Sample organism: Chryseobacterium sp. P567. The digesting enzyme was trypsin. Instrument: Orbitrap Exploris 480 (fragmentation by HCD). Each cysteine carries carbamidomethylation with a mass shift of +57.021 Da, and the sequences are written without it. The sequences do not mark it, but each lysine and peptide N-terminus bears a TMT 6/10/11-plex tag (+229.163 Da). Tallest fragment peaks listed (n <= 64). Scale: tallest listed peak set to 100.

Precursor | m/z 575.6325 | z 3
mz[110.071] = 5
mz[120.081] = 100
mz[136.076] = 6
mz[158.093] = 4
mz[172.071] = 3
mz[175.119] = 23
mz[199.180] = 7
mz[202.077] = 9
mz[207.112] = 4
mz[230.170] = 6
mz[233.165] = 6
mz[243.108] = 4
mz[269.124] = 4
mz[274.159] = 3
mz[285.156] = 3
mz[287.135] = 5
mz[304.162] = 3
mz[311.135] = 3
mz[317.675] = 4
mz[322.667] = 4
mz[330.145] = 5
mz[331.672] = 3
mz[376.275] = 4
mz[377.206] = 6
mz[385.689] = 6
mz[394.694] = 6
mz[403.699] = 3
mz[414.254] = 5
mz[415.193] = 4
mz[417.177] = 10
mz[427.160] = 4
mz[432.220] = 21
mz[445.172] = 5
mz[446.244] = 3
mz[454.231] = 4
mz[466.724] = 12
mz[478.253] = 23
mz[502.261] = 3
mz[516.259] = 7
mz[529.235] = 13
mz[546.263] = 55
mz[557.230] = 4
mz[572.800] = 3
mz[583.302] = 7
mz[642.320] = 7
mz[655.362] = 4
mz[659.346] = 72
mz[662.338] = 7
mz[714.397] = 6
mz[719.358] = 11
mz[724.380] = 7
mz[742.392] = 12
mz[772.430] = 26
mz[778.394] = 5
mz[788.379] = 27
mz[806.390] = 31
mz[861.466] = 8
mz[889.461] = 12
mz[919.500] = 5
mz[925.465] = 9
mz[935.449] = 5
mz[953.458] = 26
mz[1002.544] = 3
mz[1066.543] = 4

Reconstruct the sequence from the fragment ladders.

Since the precursor at m/z 575.6325 has charge 3+, its neutral mass is 1723.876 Da.

y series from the C-terminal end, starting value H2O + H+ (19.018):
y1 175.119: +156.101 = R
y2 304.162: +129.043 = E
y 432.220: +128.058 = possibly Q, or A + G (order not shown)
y 546.263: +114.043 = N
y 659.346: +113.083 = L/I
y 772.430: +113.084 = L/I
y 919.500: +147.070 = F
Subtracting the last y ion from MH+: 805.38 = an unresolved gap

Start at 1.007 (a proton) and follow the b series from the N-terminus:
b1 377.206: +376.199 = M(+15.99) with the terminal +229.16
b2 478.253: +101.047 = T
b4 662.338: +184.085 = possibly P + S (order not shown)
b5 719.358: +57.020 = G
b6 806.390: +87.032 = S
b7 953.458: +147.068 = F
b8 1066.543: +113.085 = L/I

Combined: M(ox)T[gap 184.085]GSFLLN[gap 128.058]ER. These steps give only the mass of each gap. Any L could be I.

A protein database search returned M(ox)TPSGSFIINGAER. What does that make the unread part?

184.085: PS, 184.085 by calculation
128.058: GA, 128.059 by calculation
Its calculated mass is 1723.877 Da, and the precursor gives 1723.876.

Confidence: 99%
Explained peaks:
- 175.12: y1 +R
- 304.16: y2 +E
- 432.22: y4 +GA
- 546.26: y5 +N
- 659.35: y6 +I
- 772.43: y7 +I
- 919.50: y8 +F
- 377.21: b1 +M(ox)
- 478.25: b2 +T
- 662.34: b4 +PS
- 719.36: b5 +G
- 806.39: b6 +S
- 953.46: b7 +F
- 1066.54: b8 +I
- 158.09: y1-NH3
- 287.14: y2-NH3
- 415.19: y4-NH3
- 529.24: y5-NH3
- 642.32: y6-NH3
- 414.25: b2-CH4SO
- 655.36: b5-CH4SO
- 742.39: b6-CH4SO
- 788.38: b6-H2O
- 889.46: b7-CH4SO
- 935.45: b7-H2O
- 1002.54: b8-CH4SO
- 778.39: a6
- 925.47: a7
- 172.07: internal NG
- 243.11: internal NGA
- 285.16: internal ING
- 120.08: F immonium
- 230.17: intact tag